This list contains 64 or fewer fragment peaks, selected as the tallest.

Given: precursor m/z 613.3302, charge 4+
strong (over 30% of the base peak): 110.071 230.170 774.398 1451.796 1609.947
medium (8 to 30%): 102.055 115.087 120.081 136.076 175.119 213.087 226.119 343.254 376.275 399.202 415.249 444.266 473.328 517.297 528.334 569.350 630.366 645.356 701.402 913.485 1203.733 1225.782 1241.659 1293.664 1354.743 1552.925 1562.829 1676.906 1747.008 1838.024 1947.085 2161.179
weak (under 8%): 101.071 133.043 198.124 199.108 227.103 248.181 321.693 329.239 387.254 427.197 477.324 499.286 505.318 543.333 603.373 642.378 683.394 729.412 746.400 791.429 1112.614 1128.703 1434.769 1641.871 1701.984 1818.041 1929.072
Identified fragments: y1 +R (175.119); y6 (1112.614); y7 +E (1241.659); y8 +L (1354.743); y9 +P (1451.796); y11 +PQ (1676.906); b2 +(tmt)-WT (517.297); b3 +Q (645.356); b4 +E (774.398); y9-NH3 (1434.769); y10-NH3 (1562.829); b2-H2O (499.286); a4 (746.400); immonium Q (101.071); immonium E (102.055); immonium H (110.071); intact tag (230.170)
Peptide candidates:
  (tmt)-WTQEPQPLEEK(tmt)WQHR (prob. 99%)
Theoretical neutral mass: 2449.2908 Da; Protein match: Isoform 3 of Dystonin (DST, Q03001-3); Residues whose order the peaks leave open: W1-T2, P5-Q6, E10-H14

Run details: The sample comes from Homo sapiens. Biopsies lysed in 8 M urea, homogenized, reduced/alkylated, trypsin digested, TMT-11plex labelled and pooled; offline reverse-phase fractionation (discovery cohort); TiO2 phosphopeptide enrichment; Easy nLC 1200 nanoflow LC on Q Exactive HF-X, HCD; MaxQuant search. Proteins were cut into peptides with trypsin. Tandem mass spectra were obtained on Q Exactive HF-X. The peak lists were processed by MaxQuant, which moves fragments of known charge to their 1+ m/z.